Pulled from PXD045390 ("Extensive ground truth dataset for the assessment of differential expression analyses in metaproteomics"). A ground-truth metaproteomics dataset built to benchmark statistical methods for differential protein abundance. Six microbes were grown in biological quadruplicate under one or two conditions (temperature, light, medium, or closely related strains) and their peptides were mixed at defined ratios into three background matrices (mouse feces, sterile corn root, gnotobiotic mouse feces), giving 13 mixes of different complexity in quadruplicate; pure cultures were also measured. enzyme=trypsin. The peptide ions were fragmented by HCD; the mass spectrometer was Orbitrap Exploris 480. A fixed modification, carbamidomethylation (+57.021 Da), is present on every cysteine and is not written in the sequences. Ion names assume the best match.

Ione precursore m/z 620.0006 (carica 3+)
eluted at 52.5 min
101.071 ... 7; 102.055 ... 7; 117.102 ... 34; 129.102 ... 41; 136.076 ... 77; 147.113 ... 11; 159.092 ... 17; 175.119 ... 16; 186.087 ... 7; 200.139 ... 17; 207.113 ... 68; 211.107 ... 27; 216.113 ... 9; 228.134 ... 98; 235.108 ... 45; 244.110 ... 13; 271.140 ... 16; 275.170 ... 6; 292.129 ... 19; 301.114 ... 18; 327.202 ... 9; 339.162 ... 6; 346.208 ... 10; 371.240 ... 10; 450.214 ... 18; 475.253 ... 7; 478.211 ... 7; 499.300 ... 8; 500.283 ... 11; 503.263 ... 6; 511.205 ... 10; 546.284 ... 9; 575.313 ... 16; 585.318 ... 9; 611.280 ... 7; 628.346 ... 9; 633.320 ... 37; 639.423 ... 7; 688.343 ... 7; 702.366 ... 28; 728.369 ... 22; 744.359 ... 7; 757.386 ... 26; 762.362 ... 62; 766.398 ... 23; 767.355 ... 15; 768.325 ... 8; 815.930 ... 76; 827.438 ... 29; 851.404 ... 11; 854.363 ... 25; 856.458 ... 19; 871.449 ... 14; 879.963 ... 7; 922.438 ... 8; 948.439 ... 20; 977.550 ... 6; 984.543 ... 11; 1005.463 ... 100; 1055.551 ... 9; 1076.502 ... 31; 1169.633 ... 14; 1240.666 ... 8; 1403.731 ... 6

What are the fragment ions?
- 101.07: imm. Q
- 102.06: imm. E
- 136.08: imm. Y
- 175.12: y1
- 200.14: a2
- 211.11: b2-NH3
- 228.13: b2
- 327.20: b3
- 371.24: y3
- 499.30: y4
- 585.32: y10++
- 628.35: y5
- 702.37: y12++
- 728.37: b7-H2O
- 757.39: y6
- 766.40: y13++
- 815.93: y14++
- 856.46: y7
- 871.45: y15-NH3++
- 879.96: y15++
- 984.54: y8
- 1169.63: y10
- 1240.67: y11
- 1403.73: y12

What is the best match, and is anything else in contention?
- VQVQYAGQKVEEQPVR | 99%
Probably mixed in: YAGWESAEAQK, charge 2, m/z 620.28; its peaks: y1 147.11, b2 235.11, y2 275.17, b3 292.13, y3 346.21, y4 475.25, b4 478.21, y6 633.32, y7 762.36, y8 948.44, y9 1005.46, y10 1076.50